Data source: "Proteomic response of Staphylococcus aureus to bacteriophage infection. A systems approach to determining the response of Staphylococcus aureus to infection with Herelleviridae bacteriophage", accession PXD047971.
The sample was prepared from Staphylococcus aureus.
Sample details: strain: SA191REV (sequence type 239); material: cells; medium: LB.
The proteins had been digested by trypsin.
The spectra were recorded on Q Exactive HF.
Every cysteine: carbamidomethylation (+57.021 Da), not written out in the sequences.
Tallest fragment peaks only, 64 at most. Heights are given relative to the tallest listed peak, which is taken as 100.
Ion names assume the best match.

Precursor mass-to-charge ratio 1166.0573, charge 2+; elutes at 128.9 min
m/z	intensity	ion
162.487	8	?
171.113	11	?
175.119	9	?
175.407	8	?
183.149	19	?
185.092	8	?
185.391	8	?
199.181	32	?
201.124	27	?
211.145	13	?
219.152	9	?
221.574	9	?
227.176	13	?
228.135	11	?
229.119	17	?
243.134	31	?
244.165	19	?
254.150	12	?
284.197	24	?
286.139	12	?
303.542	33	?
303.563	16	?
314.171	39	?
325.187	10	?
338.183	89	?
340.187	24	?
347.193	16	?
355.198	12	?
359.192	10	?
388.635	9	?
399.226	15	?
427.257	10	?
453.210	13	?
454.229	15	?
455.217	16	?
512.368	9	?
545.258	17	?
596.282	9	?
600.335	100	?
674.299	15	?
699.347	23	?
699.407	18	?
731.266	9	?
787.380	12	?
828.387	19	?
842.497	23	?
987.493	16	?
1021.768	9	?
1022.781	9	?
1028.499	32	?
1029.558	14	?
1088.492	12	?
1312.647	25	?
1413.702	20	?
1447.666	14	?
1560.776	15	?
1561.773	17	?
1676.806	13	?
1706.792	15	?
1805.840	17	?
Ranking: unassigned
Neutral mass: 2330.100 Da